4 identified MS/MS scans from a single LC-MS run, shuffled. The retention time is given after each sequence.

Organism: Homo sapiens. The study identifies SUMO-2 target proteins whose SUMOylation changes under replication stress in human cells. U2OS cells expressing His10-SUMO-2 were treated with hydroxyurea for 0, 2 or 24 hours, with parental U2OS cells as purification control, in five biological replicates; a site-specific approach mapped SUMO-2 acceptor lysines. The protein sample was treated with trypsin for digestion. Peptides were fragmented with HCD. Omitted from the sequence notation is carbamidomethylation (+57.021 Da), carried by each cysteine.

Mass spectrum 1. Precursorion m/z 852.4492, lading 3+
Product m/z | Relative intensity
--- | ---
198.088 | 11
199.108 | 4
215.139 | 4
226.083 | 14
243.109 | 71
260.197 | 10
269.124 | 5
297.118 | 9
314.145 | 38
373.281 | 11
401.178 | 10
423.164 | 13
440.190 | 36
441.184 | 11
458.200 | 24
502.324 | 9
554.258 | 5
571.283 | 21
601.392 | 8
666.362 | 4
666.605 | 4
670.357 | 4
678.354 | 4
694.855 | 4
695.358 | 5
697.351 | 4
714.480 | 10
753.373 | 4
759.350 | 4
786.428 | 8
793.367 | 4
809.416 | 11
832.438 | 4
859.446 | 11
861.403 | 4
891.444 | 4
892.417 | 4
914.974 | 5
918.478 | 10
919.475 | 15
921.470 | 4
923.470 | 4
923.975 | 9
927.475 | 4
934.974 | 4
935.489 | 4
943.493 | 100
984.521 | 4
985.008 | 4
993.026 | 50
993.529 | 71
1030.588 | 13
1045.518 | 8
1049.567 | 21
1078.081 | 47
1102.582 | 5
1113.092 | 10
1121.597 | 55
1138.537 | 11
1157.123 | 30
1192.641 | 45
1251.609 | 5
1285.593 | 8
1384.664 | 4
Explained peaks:
y2 +IK 260.197
y3 +L 373.281
y4 +E 502.324
y5 +V 601.392
y6 +I 714.480
y9 +CGV 1030.588
y14²⁺ 786.428
y16²⁺ +QE 914.974
y17²⁺ +G 943.493
y18²⁺ +V 993.026
y19²⁺ +L 1049.567
y20²⁺ +G 1078.081
y21²⁺ +S 1121.597
y22²⁺ +A 1157.123
y23²⁺ +A 1192.641
b2 +[+43.0058]-QA 243.109
b3 +A 314.145
b4 +S 401.178
b5 +G 458.200
b6 +L 571.283
b7 +V 670.357
y17-NH3²⁺ 934.974
y18-NH3²⁺ 984.521
y21-NH3²⁺ 1113.092
b2-NH3 226.083
b3-NH3 297.118
b5-H2O 440.190
b6-NH3 554.258
y18²⁺ isotope 993.529
Candidates, best first: {"[+43.0058]-QAASGLVGQENAREACGVIVELIK": "almost certain"}
Elution time: 84.4 minutes

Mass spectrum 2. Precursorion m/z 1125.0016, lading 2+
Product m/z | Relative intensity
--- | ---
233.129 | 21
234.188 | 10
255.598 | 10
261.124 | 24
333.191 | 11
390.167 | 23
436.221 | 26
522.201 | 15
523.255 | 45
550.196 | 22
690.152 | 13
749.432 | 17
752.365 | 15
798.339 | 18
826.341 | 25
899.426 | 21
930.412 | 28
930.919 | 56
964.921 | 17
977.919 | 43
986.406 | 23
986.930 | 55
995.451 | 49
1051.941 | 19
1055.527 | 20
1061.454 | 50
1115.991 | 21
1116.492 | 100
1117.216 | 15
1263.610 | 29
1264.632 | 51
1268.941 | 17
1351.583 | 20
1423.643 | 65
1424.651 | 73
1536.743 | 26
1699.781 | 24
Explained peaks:
y4 436.221
y5 +S 523.255
y7 +TQ 752.365
y8 +F 899.426
y9 +R 1055.527
y11 +HA 1263.610
y12 +C 1423.643
y13 +I 1536.743
y14 +Y 1699.781
y15²⁺ +C 930.412
b2 +PY 261.124
b3 +E 390.167
b4 +C 550.196
b6 +YI 826.341
b17²⁺ 1051.941
b16-NH3²⁺ 977.919
a2 233.129
a4 522.201
parent-H2O²⁺ 1115.991
parent-NH3²⁺ 1116.492
y15²⁺ isotope 930.919
y12 isotope 1424.651
Candidates, best first: {"PYECYICHARFTQSGTMK": "almost certain"}
Elution time: 45.8 minutes

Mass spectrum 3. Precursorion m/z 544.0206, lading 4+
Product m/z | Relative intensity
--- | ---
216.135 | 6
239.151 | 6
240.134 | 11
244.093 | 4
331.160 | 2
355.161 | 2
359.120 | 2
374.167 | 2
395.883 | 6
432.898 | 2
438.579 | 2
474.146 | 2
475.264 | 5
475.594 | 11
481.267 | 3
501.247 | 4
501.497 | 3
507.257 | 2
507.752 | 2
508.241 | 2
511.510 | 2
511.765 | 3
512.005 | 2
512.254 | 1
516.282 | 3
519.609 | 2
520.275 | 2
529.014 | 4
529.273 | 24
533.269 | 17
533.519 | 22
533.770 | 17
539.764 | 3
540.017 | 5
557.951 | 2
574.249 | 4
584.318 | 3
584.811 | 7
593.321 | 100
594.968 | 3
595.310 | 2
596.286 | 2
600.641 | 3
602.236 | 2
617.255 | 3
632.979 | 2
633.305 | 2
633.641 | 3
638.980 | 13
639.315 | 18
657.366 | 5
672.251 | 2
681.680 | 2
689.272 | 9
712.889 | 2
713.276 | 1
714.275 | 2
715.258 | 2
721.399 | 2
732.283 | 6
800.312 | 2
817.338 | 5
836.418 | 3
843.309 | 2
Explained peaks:
y9²⁺ 516.282
y11²⁺ +PG 593.321
y11³⁺ 395.883
y12²⁺ +K 657.366
y12³⁺ 438.579
y13²⁺ +Q 721.399
y13³⁺ 481.267
y14³⁺ +D 519.609
y15²⁺ +D 836.418
y15³⁺ 557.951
y16³⁺ +Q 600.641
y17³⁺ +D 638.980
y18³⁺ +K 681.680
y18⁴⁺ 511.510
b3 +[+43.0058]-SKD 374.167
b5 +QD 617.255
b6 +D 732.283
y11-H2O²⁺ 584.318
y11-NH3²⁺ 584.811
y13-NH3²⁺ 712.889
b6-H2O 714.275
b6-NH3 715.258
b7-NH3 843.309
parent-NH3⁴⁺ 539.764
internal DQ 244.093
internal DQD 359.120
internal DQDD 474.146
y18⁴⁺ isotope 511.765
parent-NH3⁴⁺ isotope 540.017
y17³⁺ isotope 639.315
Candidates, best first: {"[+43.0058]-SKDQDDQKPGPSERSRATK": "almost certain"}
Elution time: 9.4 minutes

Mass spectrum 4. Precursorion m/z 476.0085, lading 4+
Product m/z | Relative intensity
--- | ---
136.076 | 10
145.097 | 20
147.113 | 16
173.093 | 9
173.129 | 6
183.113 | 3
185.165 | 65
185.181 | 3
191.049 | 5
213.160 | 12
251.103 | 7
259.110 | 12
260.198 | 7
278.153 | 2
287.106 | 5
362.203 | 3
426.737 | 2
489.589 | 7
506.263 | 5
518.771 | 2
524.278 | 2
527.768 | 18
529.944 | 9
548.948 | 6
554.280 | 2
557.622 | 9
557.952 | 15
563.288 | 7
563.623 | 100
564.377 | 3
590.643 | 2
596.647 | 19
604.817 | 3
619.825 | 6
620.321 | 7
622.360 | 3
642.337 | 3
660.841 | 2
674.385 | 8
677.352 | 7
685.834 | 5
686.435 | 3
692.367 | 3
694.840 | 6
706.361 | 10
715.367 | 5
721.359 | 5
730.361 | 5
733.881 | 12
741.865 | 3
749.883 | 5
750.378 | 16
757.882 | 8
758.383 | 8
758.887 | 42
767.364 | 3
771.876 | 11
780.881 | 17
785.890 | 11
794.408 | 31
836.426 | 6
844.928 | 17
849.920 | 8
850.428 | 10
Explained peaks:
y1 +K 147.113
y2 +M 278.153
y10²⁺ 677.352
y11²⁺ +Y 758.887
y11³⁺ 506.263
y12²⁺ +A 794.408
y12³⁺ 529.944
y13²⁺ +T 844.928
y13³⁺ 563.623
y14³⁺ +V 596.647
b2 +LV 213.160
y9-NH3²⁺ 604.817
y11-H2O²⁺ 749.883
y11-NH3²⁺ 750.378
y12-NH3²⁺ 785.890
y13-NH3²⁺ 836.426
a2 185.165
internal TA-CO 145.097
internal TA 173.093
internal SY 251.103
imm. Y 136.076
Candidates, best first: {"LVTAYQRSYKREQMK": "almost certain"}
Elution time: 24.2 minutes